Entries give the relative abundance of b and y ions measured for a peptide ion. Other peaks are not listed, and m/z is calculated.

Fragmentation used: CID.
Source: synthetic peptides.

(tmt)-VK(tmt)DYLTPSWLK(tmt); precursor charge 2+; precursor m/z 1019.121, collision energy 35
329.24[20] b1
376.28[270] y1
489.36[210] y2
539.34[20] b5++
589.86[40] b6++
675.44[160] y3
676.38[30] y9++
681.91[30] b8++
686.50[150] b2
762.47[50] y4
774.94[30] b9++
801.52[999] b3
831.49[50] b10++
855.01[310] y10++
859.52[859] y5
960.57[300] y6
964.59[200] b4
1073.66[140] y7
1077.67[300] b5
1178.72[460] b6
1236.72[779] y8
1351.75[140] y9
1362.80[130] b8
1548.88[140] b9
1661.97[270] b10
1709.00[110] y10

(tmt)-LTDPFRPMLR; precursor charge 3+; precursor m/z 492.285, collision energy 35
458.76[999] y7++
516.30[20] y4
559.33[450] b3
650.87[10] b9++

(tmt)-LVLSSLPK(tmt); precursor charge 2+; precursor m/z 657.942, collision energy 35
343.25[270] b1
376.28[90] y1
442.32[370] b2
473.33[999] y2
555.41[310] b3
586.41[110] y3
642.44[190] b4
673.44[130] y4
729.47[160] b5
760.48[340] y5
842.55[350] b6
873.56[370] y6
972.63[250] y7